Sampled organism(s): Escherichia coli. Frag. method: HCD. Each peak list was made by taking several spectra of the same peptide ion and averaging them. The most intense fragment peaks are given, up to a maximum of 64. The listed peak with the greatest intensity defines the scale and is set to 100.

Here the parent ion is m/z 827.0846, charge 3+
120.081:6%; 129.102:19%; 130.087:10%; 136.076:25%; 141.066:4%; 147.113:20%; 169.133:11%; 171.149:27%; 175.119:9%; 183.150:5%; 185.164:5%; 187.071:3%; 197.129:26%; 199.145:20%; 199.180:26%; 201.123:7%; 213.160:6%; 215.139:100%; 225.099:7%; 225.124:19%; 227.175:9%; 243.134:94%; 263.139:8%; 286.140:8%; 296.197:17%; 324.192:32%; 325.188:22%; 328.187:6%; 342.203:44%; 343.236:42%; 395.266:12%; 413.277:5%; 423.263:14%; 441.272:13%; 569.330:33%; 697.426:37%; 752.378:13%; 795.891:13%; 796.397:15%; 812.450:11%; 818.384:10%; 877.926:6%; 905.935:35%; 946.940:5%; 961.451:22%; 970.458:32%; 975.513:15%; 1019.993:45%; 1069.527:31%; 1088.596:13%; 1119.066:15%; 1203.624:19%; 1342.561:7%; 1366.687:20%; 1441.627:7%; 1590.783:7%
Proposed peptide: ELVVVEGYSHYDLYDKPEPVK (near certain, 99%)
Modifications: none; Chemical formula: C115H171N25O36; Monoisotopic mass: 2478.2319 Da; Intensity explained: 85%; Stretches of unproven order: E1-L2, G7-Y8, P17-E18, P19-V20
Fragment matches:
120.081:6% unknown; 129.102:19% y1-H2O; 130.087:10% y1-NH3; 136.076:25% Y immonium; 141.066:4% unknown; 147.113:20% y1; 169.133:11% int(PV-CO); 171.149:27% int(VV-CO); 175.119:9% unknown; 183.150:5% unknown; 185.164:5% int(LV-CO); 187.071:3% int(EG); 197.129:26% int(PV); 199.145:20% int(VV); 199.180:26% unknown; 201.123:7% unknown; 213.160:6% int(LV); 215.139:100% a2; 225.099:7% int(SH); 225.124:19% b2-H2O; 227.175:9% unknown; 243.134:94% b2; 263.139:8% unknown; 286.140:8% int(VEG); 296.197:17% unknown; 324.192:32% b3-H2O; 325.188:22% unknown; 328.187:6% int(VVE); 342.203:44% b3; 343.236:42% y3; 395.266:12% unknown; 413.277:5% a4; 423.263:14% b4-H2O; 441.272:13% b4; 569.330:33% y5; 697.426:37% y6; 752.378:13% y12 2+; 795.891:13% y13 2+; 796.397:15% y13 2+ 13C; 812.450:11% y7; 818.384:10% unknown; 877.926:6% unknown; 905.935:35% y15 2+; 946.940:5% unknown; 961.451:22% y16-H2O 2+; 970.458:32% y16 2+; 975.513:15% y8; 1019.993:45% y17 2+; 1069.527:31% y18 2+; 1088.596:13% y9; 1119.066:15% y19 2+; 1203.624:19% y10; 1342.561:7% unknown; 1366.687:20% y11; 1441.627:7% unknown; 1590.783:7% y13